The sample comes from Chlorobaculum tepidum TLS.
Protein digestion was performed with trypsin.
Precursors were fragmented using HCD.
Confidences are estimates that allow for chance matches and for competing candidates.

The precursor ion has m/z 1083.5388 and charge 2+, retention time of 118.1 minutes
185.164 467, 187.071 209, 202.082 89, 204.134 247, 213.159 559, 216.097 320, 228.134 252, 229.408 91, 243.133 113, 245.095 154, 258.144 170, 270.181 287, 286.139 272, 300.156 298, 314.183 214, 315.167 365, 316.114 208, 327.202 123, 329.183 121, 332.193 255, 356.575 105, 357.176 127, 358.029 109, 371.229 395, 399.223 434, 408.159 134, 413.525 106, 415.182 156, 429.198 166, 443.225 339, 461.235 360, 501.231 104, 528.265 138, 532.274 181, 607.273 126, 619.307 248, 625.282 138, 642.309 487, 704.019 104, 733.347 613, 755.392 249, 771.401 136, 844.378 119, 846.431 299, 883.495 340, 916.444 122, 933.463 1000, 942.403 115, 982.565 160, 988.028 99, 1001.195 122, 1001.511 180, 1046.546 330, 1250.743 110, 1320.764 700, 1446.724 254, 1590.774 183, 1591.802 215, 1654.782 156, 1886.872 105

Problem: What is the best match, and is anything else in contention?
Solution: LVGEIGSGPM(+15.99)YLSINSAEQGK - 99%

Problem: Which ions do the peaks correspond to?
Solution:
mz,ion
185.164,a2
187.071,int(GE)
202.082,int(NS)
204.134,y2
213.159,b2
228.134,int(IN)
243.133,int(EI)
245.095,int(PM(+15.99))
258.144,int(IGS)
270.181,b3
286.139,int(VGE)
300.156,int(GEI)
314.183,y3-H2O
315.167,y3-NH3
332.193,y3
357.176,int(GEIG)
371.229,a4
399.223,b4
408.159,int(PM(+15.99)Y)
443.225,y4-H2O
461.235,y4
532.274,y5
619.307,y6
733.347,y7
846.431,y8
916.444,y9-NH3
933.463,y9
1046.546,y10
1446.724,y14-CH4SO
1590.774,y16-CH4SO
1654.782,y16

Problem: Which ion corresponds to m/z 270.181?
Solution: m/z 270.181 is due to b3, that is, the first 3 residues (LVG), charge 1+.

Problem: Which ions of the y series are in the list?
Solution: y2, y3, y4, y5, y6, y7, y8, y9, y10 and y16.